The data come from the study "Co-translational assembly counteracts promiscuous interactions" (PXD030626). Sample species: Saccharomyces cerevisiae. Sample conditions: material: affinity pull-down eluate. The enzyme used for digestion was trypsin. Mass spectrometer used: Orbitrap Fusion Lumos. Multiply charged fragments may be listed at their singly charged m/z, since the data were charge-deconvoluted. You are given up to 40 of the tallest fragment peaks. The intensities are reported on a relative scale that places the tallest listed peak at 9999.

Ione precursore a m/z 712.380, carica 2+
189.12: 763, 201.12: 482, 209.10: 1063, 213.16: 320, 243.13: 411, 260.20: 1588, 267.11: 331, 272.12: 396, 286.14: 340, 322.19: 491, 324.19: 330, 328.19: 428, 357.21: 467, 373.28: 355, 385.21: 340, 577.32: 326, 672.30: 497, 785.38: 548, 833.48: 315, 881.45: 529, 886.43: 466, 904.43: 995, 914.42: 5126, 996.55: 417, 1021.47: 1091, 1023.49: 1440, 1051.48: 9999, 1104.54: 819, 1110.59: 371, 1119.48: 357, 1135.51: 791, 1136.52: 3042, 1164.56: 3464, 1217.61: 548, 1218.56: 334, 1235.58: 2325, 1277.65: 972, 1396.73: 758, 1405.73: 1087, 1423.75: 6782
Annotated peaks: {"y2 +LK": 260.20, "y3 +I": 373.28, "b5": 672.30, "b6 +I": 785.38, "b7 +E": 914.42, "b8 +H": 1051.48, "b9 +I": 1164.56, "b10 +L": 1277.65, "a7": 886.43, "a8": 1023.49, "p": 1423.75, "IE internal": 243.13, "EH internal": 267.11}
Proposed peptide: [+27.9949]-ERTEQIEHILK [0.75]; or other [0.25]
Neutral mass: 1422.745 Da